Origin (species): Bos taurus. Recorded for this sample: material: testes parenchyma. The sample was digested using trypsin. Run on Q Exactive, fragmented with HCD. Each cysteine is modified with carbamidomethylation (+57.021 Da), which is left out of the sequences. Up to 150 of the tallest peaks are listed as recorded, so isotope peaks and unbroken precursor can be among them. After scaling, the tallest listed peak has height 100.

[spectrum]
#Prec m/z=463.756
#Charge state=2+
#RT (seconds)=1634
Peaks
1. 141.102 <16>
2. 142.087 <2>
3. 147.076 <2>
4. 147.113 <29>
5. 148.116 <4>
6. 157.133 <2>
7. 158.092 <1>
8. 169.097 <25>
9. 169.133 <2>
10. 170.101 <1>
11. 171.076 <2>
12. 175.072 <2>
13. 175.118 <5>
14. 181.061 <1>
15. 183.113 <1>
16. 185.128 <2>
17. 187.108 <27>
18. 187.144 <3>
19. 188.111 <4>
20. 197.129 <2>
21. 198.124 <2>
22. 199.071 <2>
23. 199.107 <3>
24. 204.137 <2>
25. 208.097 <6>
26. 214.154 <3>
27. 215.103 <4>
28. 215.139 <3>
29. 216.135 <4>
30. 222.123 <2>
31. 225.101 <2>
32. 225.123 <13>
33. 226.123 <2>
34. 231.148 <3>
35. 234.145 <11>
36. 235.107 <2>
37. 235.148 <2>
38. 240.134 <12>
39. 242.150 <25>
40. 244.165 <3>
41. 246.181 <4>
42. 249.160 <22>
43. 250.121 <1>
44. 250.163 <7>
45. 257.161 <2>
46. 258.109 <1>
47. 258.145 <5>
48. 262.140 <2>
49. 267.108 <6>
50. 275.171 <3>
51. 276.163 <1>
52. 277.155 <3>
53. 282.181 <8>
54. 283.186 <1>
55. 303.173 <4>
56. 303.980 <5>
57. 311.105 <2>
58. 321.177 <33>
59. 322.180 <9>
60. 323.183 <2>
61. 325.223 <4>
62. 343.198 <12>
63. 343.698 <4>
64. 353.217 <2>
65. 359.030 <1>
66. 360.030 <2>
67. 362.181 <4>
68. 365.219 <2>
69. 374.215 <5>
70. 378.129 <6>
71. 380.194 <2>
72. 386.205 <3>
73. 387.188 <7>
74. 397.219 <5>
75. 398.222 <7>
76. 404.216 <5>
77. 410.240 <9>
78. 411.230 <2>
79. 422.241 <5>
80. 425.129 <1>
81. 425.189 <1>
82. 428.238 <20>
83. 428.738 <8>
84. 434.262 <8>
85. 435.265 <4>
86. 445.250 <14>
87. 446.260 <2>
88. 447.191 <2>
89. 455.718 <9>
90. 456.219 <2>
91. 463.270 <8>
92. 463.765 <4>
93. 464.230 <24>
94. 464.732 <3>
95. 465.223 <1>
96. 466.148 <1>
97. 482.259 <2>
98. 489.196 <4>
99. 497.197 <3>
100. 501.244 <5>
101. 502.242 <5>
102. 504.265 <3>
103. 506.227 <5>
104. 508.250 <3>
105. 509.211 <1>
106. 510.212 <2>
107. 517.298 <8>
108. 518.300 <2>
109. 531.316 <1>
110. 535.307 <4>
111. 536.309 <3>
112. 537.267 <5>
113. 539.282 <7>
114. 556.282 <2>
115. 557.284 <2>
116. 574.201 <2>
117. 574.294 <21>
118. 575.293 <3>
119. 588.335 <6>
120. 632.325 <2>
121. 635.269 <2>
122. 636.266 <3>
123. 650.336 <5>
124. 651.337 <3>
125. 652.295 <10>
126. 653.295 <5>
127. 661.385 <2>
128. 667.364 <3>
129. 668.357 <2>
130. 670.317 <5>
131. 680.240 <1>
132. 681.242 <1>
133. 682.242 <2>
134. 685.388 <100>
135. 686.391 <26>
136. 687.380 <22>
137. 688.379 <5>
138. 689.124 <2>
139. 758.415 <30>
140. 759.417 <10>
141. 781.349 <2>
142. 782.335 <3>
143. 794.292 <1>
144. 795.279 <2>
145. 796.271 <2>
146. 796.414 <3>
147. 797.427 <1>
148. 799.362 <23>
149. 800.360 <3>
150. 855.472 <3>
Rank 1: APALEAAGAR, 0.99
Molecular formula: C39H67N13O13 | Calculated monoisotopic mass: 925.4981 Da | Bond coverage: 8 of 9 | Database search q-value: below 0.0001 | Order taken from the database: G8-A9
Ion assignments: 141.102 a2+, 158.092 y1-NH3+, 169.097 b2+, 170.101 b2+ isotope, 175.118 y1+, 222.123 b3-H2O+, 240.134 b3+, 282.181 int PAL, 283.186 int PAL isotope, 303.173 y3+, 325.223 a4+, 353.217 b4+, 374.215 y4+, 428.238 y9++, 428.738 y9++ isotope, 445.250 y5+, 482.259 b5+, 556.282 y6-H2O+, 574.294 y6+, 575.293 y6+ isotope, 687.380 y7+, 688.379 y7+ isotope, 758.415 y8+, 759.417 y8+ isotope, 855.472 y9+
Another precursor seems to contribute: KFDDFQK (2+, m/z 464.23): 147.113 y1+, 275.171 y2+, 422.241 y3+, 506.227 b4+, 537.267 y4+, 652.295 y5+, 653.295 b5+, 781.349 b6+, 799.362 y6+